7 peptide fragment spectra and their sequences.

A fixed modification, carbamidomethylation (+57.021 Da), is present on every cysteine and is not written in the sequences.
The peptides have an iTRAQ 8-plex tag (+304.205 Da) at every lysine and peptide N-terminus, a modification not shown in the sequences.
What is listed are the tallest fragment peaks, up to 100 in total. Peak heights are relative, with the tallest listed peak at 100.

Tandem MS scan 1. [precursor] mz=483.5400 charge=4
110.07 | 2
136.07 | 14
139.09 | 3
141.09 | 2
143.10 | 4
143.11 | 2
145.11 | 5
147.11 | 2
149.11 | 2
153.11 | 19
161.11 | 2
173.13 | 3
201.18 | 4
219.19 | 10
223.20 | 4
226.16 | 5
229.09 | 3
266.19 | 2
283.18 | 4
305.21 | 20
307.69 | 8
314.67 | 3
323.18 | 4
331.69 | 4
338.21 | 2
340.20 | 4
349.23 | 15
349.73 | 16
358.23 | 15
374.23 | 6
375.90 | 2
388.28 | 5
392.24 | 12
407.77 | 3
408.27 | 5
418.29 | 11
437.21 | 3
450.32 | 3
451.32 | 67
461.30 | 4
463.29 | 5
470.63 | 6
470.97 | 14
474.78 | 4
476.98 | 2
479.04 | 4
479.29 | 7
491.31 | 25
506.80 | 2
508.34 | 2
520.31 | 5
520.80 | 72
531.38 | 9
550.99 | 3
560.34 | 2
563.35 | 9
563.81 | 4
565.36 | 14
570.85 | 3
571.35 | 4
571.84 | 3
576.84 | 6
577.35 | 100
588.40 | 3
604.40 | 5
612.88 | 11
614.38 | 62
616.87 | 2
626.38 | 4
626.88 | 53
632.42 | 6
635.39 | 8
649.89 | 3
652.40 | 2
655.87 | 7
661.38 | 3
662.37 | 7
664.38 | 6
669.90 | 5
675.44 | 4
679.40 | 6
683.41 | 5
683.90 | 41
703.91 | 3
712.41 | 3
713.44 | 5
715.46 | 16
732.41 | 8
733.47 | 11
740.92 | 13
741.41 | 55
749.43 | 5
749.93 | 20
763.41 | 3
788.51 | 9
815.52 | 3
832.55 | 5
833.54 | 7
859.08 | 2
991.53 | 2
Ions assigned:
110.07: Imm-H
226.16: y1²⁺
229.09: NN internal
283.18: y2²⁺
305.21: intact tag
331.69: y3-NH3²⁺
340.20: y3²⁺
392.24: b1
437.21: ALHD internal
451.32: y1
463.29: b6²⁺
479.04: prec-H2O⁴⁺
479.29: prec-NH3⁴⁺
491.31: b2
520.80: b7²⁺
563.81: y7-NH3²⁺
565.36: y2
577.35: b8²⁺
604.40: b3
626.88: b9²⁺
655.87: y9-NH3²⁺
662.37: y3-NH3
664.38: y9²⁺
675.44: b4
679.40: y3
683.90: b10²⁺
712.41: y10-NH3²⁺
732.41: b11-NH3²⁺
740.92: b11²⁺
788.51: b5
First choice: SVIALHDLVNNK
Probability: 99%
Precursor error: -7.9 ppm; Protein's organism: Phaeodactylum tricornutum

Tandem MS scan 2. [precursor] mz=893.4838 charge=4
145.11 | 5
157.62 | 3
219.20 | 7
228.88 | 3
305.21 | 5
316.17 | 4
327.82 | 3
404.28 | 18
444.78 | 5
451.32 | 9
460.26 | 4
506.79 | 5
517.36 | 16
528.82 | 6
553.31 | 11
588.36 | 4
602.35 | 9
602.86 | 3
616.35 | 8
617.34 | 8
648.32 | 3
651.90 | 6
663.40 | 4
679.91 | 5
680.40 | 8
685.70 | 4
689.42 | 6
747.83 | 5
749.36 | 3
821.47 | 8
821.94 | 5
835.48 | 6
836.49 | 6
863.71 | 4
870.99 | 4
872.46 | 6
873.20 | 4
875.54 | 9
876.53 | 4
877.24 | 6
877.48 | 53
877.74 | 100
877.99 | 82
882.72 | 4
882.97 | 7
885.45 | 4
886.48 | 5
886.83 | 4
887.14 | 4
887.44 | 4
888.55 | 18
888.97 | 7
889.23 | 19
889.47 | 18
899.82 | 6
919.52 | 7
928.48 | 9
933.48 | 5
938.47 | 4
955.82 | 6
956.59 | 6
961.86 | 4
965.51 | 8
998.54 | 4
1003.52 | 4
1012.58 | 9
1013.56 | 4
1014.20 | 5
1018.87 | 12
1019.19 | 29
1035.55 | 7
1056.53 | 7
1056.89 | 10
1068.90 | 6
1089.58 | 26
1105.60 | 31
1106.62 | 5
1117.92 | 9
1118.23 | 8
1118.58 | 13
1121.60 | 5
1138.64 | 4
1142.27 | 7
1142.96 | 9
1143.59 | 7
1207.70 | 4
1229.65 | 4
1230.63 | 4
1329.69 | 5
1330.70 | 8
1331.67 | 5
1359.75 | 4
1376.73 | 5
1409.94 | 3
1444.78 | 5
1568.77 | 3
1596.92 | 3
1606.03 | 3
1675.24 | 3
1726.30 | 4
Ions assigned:
305.21: intact tag
404.28: b1
451.32: y1
506.79: y6²⁺
517.36: b2
679.91: b9²⁺
689.42: y3
821.47: b12²⁺
872.46: y21³⁺
875.54: y5
877.48: prec-CH4SO⁴⁺
877.74: prec-CH4SO⁴⁺ 13C
877.99: prec-CH4SO⁴⁺ 13C2
888.97: prec-H2O⁴⁺
889.23: prec-NH3⁴⁺
889.47: prec-NH3⁴⁺ 13C
928.48: b23³⁺
956.59: b6
965.51: y15²⁺
1012.58: y6
1018.87: y25³⁺
1019.19: y25³⁺ 13C
1056.53: y26³⁺
1121.60: b18²⁺
1230.63: b20²⁺
First choice: VIPNLDVFRPADAEETVAAM(+15.99)VHSVTHK
Probability: 90%
Precursor error: -1.8 ppm; Protein's organism: Phaeodactylum tricornutum

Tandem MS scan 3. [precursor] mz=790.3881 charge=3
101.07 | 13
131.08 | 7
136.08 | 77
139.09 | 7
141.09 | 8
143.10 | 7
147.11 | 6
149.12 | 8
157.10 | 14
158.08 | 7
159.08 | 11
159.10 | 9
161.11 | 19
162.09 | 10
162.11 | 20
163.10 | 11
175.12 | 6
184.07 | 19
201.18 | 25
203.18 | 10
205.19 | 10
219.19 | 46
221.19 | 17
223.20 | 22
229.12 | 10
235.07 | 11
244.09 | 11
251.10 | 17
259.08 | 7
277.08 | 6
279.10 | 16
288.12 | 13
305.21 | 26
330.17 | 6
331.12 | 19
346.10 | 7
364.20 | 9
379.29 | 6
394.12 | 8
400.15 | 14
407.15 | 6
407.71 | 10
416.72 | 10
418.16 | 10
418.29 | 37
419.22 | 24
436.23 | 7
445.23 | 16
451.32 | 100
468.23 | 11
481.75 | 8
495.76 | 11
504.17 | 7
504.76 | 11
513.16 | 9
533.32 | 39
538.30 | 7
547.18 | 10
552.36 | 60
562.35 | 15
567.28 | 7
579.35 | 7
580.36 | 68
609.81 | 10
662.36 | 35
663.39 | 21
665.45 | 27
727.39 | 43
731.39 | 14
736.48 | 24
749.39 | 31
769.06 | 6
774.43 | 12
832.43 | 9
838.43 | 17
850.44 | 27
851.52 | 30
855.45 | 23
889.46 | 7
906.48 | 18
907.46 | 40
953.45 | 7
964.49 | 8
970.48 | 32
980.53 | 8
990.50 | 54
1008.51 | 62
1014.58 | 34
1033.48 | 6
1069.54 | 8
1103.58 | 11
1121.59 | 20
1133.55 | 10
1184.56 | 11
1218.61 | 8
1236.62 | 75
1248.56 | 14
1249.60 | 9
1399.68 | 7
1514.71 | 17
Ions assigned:
101.07: Imm-Q
131.08: TG-CO internal
136.08: Imm-Y
159.08: TG internal
229.12: ID internal
244.09: DQ internal
251.10: DY-CO internal
259.08: M(+15.99)E-H2O internal
277.08: M(+15.99)E internal
279.10: DY internal
305.21: intact tag
330.17: TID internal
364.20: y3²⁺
394.12: DYD internal
407.15: YDQ internal
418.29: b1
419.22: y4-H2O²⁺
451.32: y1
533.32: b2
562.35: y2-H2O
580.36: y2
662.36: b3
663.39: y3-CH4SO
727.39: y3
731.39: b4-H2O
749.39: b4
769.06: prec-CH4SO³⁺
832.43: b5-H2O
838.43: y4-NH3
850.44: b5
855.45: y4
906.48: y5-CH4SO
907.46: b6
953.45: y5-NH3
970.48: y5
990.50: b7-H2O
1008.51: b7
1069.54: y6-CH4SO
1103.58: b8-H2O
1121.59: b8
1133.55: y6
1184.56: y7-CH4SO
1218.61: b9-H2O
1236.62: b9
1248.56: y7
1399.68: b10
1514.71: b11
First choice: LDESTGTIDYDQM(+15.99)EK
Probability: 99%
Precursor error: -5.9 ppm; Protein's organism: Phaeodactylum tricornutum

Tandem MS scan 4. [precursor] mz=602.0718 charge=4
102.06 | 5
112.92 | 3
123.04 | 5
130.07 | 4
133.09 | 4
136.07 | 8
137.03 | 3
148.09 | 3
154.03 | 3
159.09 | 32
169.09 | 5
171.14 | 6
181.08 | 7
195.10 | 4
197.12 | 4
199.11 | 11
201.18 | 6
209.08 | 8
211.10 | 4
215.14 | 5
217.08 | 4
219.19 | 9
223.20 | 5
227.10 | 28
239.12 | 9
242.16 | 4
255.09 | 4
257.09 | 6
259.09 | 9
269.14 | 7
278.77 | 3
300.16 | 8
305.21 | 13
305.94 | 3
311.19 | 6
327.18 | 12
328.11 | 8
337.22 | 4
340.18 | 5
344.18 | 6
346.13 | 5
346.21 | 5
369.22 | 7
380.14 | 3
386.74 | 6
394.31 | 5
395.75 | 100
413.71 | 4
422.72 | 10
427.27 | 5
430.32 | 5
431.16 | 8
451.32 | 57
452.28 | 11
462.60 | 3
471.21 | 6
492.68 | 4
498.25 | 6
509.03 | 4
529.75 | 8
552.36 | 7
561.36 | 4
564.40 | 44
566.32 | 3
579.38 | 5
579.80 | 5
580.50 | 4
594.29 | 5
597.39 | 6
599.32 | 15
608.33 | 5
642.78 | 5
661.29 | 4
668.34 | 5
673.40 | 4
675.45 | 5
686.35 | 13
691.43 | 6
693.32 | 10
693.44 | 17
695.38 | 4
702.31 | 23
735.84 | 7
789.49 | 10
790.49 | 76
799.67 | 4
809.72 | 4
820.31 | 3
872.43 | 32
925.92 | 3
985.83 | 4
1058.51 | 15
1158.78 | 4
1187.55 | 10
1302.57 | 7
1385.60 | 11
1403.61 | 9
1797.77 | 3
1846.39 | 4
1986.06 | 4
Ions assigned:
102.06: Imm-E
159.09: Imm-W
199.11: PE-CO internal
215.14: TL internal
227.10: PE internal
328.11: EDT-H2O internal
340.18: PEI internal
346.13: EDT internal
386.74: y4-H2O²⁺
395.75: y4²⁺
431.16: WED internal
451.32: y1
452.28: b1
552.36: y7²⁺
564.40: y2
599.32: b2
668.34: b3-H2O
686.35: b3
693.44: y3
790.49: y4
872.43: b4
1058.51: b5
1187.55: b6
1302.57: b7
1385.60: b8-H2O
1403.61: b8
First choice: FM(+15.99)SWWEDTLVPEIK
Probability: 99%
Precursor error: -0.7 ppm; Protein's organism: Phaeodactylum tricornutum

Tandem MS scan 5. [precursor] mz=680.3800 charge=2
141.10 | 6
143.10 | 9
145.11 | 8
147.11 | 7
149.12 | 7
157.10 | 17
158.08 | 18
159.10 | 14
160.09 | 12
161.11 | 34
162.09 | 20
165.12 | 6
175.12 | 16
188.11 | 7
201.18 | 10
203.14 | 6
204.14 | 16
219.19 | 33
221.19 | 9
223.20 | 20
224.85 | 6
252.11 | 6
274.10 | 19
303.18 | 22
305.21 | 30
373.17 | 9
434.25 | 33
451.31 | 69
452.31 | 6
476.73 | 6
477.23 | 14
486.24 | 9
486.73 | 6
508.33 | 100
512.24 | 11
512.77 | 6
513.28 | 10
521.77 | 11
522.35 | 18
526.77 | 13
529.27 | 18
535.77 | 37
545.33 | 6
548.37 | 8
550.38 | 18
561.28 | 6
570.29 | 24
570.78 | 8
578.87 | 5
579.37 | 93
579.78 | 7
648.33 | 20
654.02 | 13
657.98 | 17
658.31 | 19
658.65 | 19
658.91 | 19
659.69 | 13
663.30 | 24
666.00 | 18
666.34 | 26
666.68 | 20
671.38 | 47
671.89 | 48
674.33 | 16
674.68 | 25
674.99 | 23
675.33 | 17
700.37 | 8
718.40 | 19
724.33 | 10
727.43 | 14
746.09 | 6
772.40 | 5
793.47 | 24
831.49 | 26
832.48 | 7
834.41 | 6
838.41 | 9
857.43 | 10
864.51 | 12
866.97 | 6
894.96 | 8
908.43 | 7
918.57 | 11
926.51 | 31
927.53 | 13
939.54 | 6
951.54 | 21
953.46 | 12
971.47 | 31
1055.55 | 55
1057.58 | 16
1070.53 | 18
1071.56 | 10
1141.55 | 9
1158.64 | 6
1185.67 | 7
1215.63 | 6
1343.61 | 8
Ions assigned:
175.12: y1
303.18: y3
434.25: b1
512.24: y5-NH3
529.27: y5
671.38: prec-H2O²⁺
718.40: b4
831.49: b5
926.51: y9
1057.58: b7
First choice: EGNLLPEGAR
Probability: 90%
Precursor error: -0.5 ppm; Protein's organism: Phaeodactylum tricornutum

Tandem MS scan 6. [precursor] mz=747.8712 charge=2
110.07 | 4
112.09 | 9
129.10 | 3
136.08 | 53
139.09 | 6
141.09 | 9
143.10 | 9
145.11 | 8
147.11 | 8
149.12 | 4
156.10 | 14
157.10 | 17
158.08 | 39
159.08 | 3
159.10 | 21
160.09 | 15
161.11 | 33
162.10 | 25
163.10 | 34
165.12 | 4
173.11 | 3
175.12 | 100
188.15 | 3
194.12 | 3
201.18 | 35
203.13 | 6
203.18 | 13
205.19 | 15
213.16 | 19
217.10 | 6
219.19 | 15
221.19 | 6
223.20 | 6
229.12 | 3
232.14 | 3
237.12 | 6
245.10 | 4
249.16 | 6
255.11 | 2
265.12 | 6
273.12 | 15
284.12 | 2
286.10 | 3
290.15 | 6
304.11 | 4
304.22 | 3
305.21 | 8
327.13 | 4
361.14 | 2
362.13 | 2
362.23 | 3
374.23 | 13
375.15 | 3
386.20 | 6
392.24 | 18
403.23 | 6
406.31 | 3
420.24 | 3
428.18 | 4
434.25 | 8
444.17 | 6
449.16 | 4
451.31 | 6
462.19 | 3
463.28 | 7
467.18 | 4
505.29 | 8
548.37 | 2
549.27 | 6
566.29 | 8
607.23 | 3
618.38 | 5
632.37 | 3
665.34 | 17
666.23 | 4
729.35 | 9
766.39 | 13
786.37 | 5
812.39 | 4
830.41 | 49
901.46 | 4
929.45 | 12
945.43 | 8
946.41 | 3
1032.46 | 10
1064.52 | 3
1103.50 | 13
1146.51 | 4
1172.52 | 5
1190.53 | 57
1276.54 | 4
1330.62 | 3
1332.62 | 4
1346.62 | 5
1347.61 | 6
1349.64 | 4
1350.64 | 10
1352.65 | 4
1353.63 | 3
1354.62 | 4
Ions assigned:
112.09: Imm-R-NH3
136.08: Imm-Y
175.12: y1
273.12: y2-NH3
286.10: SDT-H2O internal
290.15: y2
304.11: SDT internal
375.15: ASDT internal
386.20: y3-NH3
392.24: b1
403.23: y3
463.28: b2
467.18: SDTY internal
549.27: y4-NH3
566.29: y4
665.34: b4
729.35: y5
766.39: b5
812.39: y6-H2O
830.41: y6
929.45: b6
945.43: y7
1032.46: y8
1103.50: y9
First choice: SASDTYYLDR
Probability: 99%
Precursor error: -1.8 ppm; Protein's organism: Phaeodactylum tricornutum

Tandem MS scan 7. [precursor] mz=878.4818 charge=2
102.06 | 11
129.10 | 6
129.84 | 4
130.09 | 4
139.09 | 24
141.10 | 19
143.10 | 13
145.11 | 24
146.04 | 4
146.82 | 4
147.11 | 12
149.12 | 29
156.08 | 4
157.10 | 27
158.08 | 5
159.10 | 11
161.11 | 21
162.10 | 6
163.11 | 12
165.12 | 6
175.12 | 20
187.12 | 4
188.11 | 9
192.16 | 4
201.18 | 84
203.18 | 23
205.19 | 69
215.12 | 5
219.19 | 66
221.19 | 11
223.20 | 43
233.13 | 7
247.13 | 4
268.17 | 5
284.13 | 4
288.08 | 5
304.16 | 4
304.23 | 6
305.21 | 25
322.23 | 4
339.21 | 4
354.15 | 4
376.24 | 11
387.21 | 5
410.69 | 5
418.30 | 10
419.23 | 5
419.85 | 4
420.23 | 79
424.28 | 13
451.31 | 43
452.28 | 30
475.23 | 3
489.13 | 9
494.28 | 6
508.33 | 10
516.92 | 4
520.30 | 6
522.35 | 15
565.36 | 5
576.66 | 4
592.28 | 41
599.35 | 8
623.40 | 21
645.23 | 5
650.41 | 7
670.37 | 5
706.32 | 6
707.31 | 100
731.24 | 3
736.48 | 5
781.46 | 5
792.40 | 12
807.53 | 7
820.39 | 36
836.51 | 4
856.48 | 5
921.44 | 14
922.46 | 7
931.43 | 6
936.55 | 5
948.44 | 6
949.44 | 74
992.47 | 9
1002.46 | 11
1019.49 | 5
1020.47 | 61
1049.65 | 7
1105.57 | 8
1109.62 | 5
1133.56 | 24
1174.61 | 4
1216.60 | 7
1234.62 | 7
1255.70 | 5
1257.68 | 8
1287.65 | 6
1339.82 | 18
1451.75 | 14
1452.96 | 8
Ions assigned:
102.06: Imm-E
288.08: GDD internal
305.21: intact tag
420.23: b1
451.31: y1
522.35: y2
592.28: b3
623.40: y3
707.31: b4
736.48: y4
792.40: a5
807.53: y5
820.39: b5
921.44: a6
931.43: b6-H2O
936.55: y6
949.44: b6
992.47: a7
1002.46: b7-H2O
1020.47: b7
1049.65: y7
1133.56: b8
1216.60: b9-H2O
1234.62: b9
First choice: DGDDLEALTAK
Probability: 99%
Precursor error: -1.2 ppm; Protein's organism: Phaeodactylum tricornutum

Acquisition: Sample origin: Phaeodactylum tricornutum. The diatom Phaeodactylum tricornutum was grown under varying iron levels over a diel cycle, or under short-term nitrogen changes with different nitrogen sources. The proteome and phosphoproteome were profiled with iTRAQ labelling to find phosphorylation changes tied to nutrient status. Enzymatic digestion was performed using trypsin. MS instrument: LTQ Orbitrap Velos.